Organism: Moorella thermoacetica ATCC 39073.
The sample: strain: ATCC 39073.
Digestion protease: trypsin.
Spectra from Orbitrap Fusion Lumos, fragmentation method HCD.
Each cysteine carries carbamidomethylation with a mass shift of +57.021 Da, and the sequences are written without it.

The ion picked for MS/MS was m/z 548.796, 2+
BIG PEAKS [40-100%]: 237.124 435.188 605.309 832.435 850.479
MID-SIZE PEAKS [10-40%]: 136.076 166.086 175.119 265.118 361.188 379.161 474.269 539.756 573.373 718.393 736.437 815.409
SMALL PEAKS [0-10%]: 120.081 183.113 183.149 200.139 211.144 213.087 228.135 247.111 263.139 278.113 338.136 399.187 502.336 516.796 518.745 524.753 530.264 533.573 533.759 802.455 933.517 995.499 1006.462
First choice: VM(ox)NYATLLR
Confidence: 99%
Competing matches: none
Modified residues: oxidation on M2
Molecular formula: C48H81N13O14S
Share of listed intensity explained: 21%
Cleavages seen: 5 of 8
Observed mass: 1095.577 Da
Residues whose order the peaks leave open: V1-M2, T6-L8
Peak labels: 136.076 imm. Y, 175.119 y1, 183.113 b2-CH4SO, 247.111 b2, 502.336 y4, 516.796 parent-CH4SO++, 573.373 y5, 736.437 y6, 850.479 y7, 933.517 y8-CH4SO
Likely interfering peptide: TYNLMIGER, 2+, precursor 548.78. Ions: 265.118 b2, 379.161 b3, 474.269 y4, 605.309 y5, 718.393 y6, 832.435 y7, 995.499 y8